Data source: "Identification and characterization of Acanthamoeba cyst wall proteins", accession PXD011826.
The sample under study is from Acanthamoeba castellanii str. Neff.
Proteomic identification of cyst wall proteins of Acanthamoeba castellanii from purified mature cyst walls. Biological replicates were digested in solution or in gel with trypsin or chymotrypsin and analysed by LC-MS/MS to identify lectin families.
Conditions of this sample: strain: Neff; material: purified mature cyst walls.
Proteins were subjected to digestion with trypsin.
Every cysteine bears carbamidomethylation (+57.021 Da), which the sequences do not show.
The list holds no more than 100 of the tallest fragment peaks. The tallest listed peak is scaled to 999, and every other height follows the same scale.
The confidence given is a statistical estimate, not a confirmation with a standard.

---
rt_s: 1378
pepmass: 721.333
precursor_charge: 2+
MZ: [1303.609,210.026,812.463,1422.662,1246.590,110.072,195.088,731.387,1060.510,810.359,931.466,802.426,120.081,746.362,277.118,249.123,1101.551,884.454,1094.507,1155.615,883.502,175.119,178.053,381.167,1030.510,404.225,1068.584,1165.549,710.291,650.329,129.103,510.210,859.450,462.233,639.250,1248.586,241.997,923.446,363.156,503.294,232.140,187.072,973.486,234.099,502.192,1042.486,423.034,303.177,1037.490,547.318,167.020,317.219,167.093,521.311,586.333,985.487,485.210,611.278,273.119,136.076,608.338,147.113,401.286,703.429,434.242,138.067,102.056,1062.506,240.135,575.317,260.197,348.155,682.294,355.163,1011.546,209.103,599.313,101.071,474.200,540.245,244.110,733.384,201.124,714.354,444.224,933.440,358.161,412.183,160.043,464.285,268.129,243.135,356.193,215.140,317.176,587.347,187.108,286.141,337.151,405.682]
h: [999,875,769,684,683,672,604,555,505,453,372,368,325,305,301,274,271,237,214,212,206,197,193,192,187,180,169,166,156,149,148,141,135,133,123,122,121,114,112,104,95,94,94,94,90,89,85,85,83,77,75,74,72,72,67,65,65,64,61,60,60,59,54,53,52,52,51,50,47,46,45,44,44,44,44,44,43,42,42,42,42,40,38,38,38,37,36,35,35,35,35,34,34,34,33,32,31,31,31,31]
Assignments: 175.12: y1 +R | 232.14: y2 +G | 303.18: y3 +A | 404.23: y4 +T | 503.29: y5 +V | 650.33: y6 +M[Oxidation] | 810.36: y7 +C | 405.68: y7++ | 923.45: y8 +L | 1037.49: y9 +N | 1094.51: y10 +G | 1165.55: y11 +A | 277.12: b2 +FE | 348.16: b3 +A | 586.33: y6-CH4SO | 746.36: y7-CH4SO | 859.45: y8-CH4SO | 973.49: y9-CH4SO | 1030.51: y10-CH4SO | 1101.55: y11-CH4SO | 502.19: b5-NH3 | 249.12: a2 | 102.06: E immonium | 120.08: F immonium
Peptide call: FEAGNLCM[Oxidation]VTAGR (prob. 99%)
Chemical formula: C59H96N18O20S2
Calculated monoisotopic mass: 1440.6490 Da
Backbone bonds with an ion: 11 of 12
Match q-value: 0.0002
Protein match: 40S ribosomal protein S4 (ACA1_097000, L8GJ32)
Protein's organism: Acanthamoeba castellanii
Measured neutral mass: 1440.651 Da
Order taken from the database: F1-E2